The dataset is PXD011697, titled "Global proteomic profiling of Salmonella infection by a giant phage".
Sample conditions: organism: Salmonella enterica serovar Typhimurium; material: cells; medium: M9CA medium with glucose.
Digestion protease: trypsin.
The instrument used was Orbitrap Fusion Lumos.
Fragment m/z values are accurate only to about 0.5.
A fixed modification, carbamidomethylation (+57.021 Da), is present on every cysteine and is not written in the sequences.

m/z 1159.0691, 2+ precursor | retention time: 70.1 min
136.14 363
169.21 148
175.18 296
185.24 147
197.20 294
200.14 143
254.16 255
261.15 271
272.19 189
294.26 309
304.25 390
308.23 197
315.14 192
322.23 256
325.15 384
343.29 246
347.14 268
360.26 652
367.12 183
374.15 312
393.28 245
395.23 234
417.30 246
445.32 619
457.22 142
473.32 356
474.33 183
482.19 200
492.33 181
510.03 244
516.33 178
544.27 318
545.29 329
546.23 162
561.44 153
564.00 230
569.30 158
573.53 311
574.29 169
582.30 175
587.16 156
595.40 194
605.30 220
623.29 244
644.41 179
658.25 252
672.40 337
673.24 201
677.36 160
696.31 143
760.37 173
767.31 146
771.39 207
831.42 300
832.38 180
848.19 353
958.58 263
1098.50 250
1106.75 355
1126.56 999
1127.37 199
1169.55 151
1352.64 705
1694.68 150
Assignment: LDSSGYPSSAPEPASNVLQIER
Estimated confidence: fairly confident
Alternative assignments: -
PTMs: none; Chemical formula: C99H157N27O37; Precursor mass error: +0.1 ppm; Explained intensity: 31%; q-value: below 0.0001; Precursor neutral mass: 2316.124 Da; Order not fixed by the main ion series: L1-Y6, P7-A10, P11-E12, P13-A14, S15-V17
Matched peaks: {"immonium Y": 136.14, "y1": 175.18, "y2": 304.25, "y3": 417.30, "y4": 545.29, "a6": 595.40, "b6-H2O": 605.30, "b6": 623.29, "y5": 658.25, "y16^2+": 848.19, "y8": 958.58, "y10": 1126.56, "y10 iso1": 1127.37, "y12": 1352.64, "y16": 1694.68}